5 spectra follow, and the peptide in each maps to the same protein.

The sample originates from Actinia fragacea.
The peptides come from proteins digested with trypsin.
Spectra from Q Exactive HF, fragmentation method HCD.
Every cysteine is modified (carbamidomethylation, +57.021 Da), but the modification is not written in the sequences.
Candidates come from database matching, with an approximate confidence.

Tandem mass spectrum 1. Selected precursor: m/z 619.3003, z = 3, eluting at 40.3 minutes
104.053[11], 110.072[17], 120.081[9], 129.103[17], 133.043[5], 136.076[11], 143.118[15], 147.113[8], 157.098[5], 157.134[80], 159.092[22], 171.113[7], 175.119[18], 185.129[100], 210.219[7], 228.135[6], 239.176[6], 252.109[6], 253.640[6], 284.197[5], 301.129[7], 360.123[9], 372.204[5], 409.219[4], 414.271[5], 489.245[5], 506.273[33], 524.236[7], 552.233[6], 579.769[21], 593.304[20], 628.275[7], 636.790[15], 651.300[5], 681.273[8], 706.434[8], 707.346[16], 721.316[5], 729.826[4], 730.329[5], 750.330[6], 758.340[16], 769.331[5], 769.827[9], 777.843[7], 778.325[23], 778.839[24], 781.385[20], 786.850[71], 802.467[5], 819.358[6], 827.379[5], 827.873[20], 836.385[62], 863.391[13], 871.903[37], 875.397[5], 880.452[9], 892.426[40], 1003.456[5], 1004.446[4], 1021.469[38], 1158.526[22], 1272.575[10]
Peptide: IAVGGWNHENANSPFSR
Certainty: near certain
Matched peaks:
- immonium H, 110.072
- immonium F, 120.081
- int(VG-CO), 129.103
- int(AV-CO), 143.118
- int(VG), 157.098
- a2, 157.134
- immonium W, 159.092
- int(AV), 171.113
- y1, 175.119
- b2, 185.129
- int(AVG), 228.135
- int(NH), 252.109
- y4(2+), 253.640
- b3, 284.197
- int(WN), 301.129
- y3, 409.219
- y4-NH3, 489.245
- y4, 506.273
- y10(2+), 579.769
- y5, 593.304
- y11-NH3(2+), 628.275
- y11(2+), 636.790
- y6, 707.346
- y12-NH3(2+), 721.316
- y12(2+), 729.826
- y12(2+) M+1, 730.329
- y13(2+), 758.340
- y14-H2O(2+), 777.843
- y14(2+), 786.850
- y15-H2O(2+), 827.379
- y15-NH3(2+), 827.873
- y15(2+), 836.385
- y16-NH3(2+), 863.391
- y16(2+), 871.903
- y8-NH3, 875.397
- y8, 892.426
- y9-H2O, 1003.456
- y9-NH3, 1004.446
- y9, 1021.469
- y10, 1158.526
- y11, 1272.575

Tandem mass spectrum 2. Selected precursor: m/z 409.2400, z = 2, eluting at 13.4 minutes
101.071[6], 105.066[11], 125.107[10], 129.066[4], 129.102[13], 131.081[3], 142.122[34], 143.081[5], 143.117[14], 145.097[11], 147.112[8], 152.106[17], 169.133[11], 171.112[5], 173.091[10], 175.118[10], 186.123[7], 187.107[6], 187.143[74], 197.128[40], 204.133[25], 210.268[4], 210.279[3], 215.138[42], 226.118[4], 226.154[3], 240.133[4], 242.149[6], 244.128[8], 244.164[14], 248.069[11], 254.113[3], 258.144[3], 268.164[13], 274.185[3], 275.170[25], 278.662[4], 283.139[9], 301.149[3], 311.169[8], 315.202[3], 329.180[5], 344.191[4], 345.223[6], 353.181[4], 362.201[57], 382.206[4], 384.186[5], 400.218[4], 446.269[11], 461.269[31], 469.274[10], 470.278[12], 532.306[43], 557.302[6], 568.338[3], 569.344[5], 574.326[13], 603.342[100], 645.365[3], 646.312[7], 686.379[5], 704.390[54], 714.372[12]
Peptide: LTAAVSAGK
Certainty: near certain
Matched peaks:
- int(AG-CO), 101.071
- int(AG), 129.066
- y1-H2O, 129.102
- int(AA), 143.081
- int(AV-CO), 143.117
- y1, 147.112
- int(AV), 171.112
- y4-NH3(2+), 173.091
- y2-H2O, 186.123
- y2-NH3, 187.107
- a2, 187.143
- b2-H2O, 197.128
- y2, 204.133
- b2, 215.138
- int(TAA-H2O), 226.118
- int(AAV), 242.149
- int(TAA), 244.128
- y3-NH3, 258.144
- b3-H2O, 268.164
- y3, 275.170
- int(AAVS), 329.180
- y4-H2O, 344.191
- y4, 362.201
- y5, 461.269
- y6, 532.306
- y7, 603.342
- y8-H2O, 686.379
- y8, 704.390

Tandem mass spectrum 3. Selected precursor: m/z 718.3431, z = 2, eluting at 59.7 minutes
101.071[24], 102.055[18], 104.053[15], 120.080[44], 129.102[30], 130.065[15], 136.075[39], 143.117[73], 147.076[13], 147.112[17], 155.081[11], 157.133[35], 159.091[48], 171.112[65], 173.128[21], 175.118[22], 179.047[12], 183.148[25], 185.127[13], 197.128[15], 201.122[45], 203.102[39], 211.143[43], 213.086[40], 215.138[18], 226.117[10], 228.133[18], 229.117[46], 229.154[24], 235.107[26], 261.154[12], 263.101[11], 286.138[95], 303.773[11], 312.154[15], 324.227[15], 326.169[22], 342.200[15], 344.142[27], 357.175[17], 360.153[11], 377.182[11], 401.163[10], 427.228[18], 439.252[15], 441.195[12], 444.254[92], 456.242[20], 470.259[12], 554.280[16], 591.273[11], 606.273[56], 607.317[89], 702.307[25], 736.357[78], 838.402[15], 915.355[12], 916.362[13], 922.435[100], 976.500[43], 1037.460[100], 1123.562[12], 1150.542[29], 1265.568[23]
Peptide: GLDLDWEYPATR
Certainty: near certain
Matched peaks:
- immonium E, 102.055
- immonium Y, 136.075
- a2, 143.117
- immonium W, 159.091
- b2, 171.112
- y1, 175.118
- int(LD-CO), 201.122
- int(LD), 229.117
- b3, 286.138
- int(LDL), 342.200
- int(DLD), 344.142
- y4-NH3, 427.228
- y4, 444.254
- y5, 607.317
- y6, 736.357
- y7, 922.435
- y8, 1037.460
- y9, 1150.542
- y10, 1265.568

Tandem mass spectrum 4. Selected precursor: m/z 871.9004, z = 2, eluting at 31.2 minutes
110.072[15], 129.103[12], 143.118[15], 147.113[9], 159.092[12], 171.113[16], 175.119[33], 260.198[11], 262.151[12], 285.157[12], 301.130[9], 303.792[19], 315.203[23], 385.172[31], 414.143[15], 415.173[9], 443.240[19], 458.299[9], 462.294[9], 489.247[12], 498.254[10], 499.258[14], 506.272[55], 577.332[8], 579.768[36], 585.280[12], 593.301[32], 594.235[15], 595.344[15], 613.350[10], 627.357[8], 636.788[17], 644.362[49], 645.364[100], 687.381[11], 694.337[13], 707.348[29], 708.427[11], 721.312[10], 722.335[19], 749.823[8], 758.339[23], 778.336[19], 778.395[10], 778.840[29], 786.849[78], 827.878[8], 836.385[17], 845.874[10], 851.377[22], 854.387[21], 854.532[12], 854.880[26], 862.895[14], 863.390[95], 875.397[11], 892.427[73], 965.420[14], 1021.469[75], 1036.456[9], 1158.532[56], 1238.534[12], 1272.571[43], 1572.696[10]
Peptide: AVGGWNHENANSPFSR
Certainty: near certain
Matched peaks:
- immonium H, 110.072
- a2, 143.118
- immonium W, 159.092
- b2, 171.113
- y1, 175.119
- y2, 262.151
- b4, 285.157
- int(WN), 301.130
- int(GGWN), 415.173
- y4-NH3, 489.247
- y4, 506.272
- y10(2+), 579.768
- b6, 585.280
- y5, 593.301
- y11(2+), 636.788
- a7, 694.337
- y6, 707.348
- y12-NH3(2+), 721.312
- b7, 722.335
- y13-NH3(2+), 749.823
- y13(2+), 758.339
- y14-NH3(2+), 778.336
- y7, 778.395
- y14-NH3(2+) M+1, 778.840
- y14(2+), 786.849
- y15-NH3(2+), 827.878
- y15(2+), 836.385
- b8, 851.377
- parent-H2O(2+), 862.895
- parent-NH3(2+), 863.390
- y8-NH3, 875.397
- y8, 892.427
- b9, 965.420
- y9, 1021.469
- b10, 1036.456
- y10, 1158.532
- y11, 1272.571
- y14, 1572.696

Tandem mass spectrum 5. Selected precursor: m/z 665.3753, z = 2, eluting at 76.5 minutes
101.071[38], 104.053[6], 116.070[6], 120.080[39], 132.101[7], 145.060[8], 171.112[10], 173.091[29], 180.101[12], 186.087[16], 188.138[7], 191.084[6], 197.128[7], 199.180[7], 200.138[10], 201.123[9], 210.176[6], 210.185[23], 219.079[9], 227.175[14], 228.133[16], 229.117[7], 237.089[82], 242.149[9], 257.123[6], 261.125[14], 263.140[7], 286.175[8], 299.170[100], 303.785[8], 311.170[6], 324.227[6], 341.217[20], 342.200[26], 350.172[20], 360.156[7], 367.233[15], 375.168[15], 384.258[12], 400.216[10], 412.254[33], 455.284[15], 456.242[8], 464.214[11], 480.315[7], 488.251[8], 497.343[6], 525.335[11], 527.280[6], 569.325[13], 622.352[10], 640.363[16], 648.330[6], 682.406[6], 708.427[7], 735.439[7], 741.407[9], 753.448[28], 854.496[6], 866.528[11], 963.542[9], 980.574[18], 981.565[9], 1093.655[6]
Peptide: IGQILDLINLM(ox)A
Certainty: near certain
Matched peaks:
- immonium Q, 101.071
- immonium M, 104.053
- b2, 171.112
- y2-CH4SO, 173.091
- int(GQ), 186.087
- int(IL-CO), 199.180
- int(IN-CO), 200.138
- int(LD-CO), 201.123
- y2-H2O, 219.079
- int(IL), 227.175
- int(IN), 228.133
- int(LD), 229.117
- y2, 237.089
- int(QI), 242.149
- int(LM(ox)), 261.125
- y3-CH4SO, 286.175
- b3, 299.170
- int(LIN), 341.217
- int(ILD), 342.200
- y3, 350.172
- int(NLM(ox)), 375.168
- a4, 384.258
- y4-CH4SO, 400.216
- b4, 412.254
- int(ILDL), 455.284
- int(DLIN), 456.242
- y4, 464.214
- int(INLM(ox)), 488.251
- a5, 497.343
- b5, 525.335
- b6-H2O, 622.352
- b6, 640.363
- b7-H2O, 735.439
- y7-CH4SO, 741.407
- b7, 753.448
- y8-CH4SO, 854.496
- b8, 866.528
- b9-NH3, 963.542
- b9, 980.574
- b10, 1093.655

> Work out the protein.
Chitinase-3-like protein 1 (LOC116288313, A0A6P8H3L0, Actinia tenebrosa).

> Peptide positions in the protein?
IAVGGWNHENANSPFSR (92-108), AVGGWNHENANSPFSR (93-108), GLDLDWEYPATR (134-145), LTAAVSAGK (181-189), IGQILDLINLMA (201-212).

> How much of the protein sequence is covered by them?
The covered part amounts to 50 of 471 residues (11%).